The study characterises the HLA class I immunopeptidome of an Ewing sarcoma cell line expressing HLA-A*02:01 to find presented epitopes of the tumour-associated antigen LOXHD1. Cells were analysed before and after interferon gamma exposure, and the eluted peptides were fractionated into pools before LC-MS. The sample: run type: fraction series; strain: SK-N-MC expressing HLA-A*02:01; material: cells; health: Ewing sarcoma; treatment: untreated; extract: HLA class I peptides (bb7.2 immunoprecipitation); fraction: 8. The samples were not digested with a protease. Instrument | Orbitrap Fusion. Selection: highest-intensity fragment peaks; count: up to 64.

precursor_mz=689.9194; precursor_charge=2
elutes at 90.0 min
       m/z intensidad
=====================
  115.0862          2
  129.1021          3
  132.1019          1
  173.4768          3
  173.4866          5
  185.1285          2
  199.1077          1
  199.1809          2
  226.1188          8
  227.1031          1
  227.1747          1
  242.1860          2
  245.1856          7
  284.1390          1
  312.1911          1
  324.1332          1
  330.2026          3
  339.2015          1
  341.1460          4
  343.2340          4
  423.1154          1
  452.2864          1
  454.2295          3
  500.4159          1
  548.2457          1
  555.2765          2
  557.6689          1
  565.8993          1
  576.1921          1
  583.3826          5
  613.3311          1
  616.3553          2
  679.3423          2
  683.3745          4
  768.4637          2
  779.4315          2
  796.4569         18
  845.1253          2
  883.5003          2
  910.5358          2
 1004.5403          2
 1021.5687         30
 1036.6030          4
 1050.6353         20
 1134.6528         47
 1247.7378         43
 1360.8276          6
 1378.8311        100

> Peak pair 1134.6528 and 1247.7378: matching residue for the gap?
The distance between the peaks is 113.0850, which fits the residue mass of leucine or isoleucine (L/I), 113.0841.

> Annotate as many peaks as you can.
1378.8311 p | 1134.6528 b10 | 1247.7378 b11 | 1021.5687 b9 | 796.4569 b7 | 226.1188 internal-PQ | 245.1856 y2 | 583.3826 y5 | 1036.6030 y9 | 343.2340 b3 | 683.3745 b6 | 341.1460 internal-PEN | 454.2295 internal-PENL | 768.4637 a7 | 779.4315 b7-17 | 679.3423 internal-PENLPQ | 242.1860 b2 | 1004.5403 b9-17 | 132.1019 y1 | 199.1077 internal-TP | 452.2864 internal-LPQI | 227.1031 internal-PE | 339.2015 internal-LPQ | 312.1911 internal-ITP | 227.1747 y2-18

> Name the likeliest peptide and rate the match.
{"KITPENLPQILL": "near certain, 99%"}

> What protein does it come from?
Matrin-3 (MATR3, P43243), residues 132 to 143.

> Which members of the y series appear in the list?
y1, y2, y5 and y9.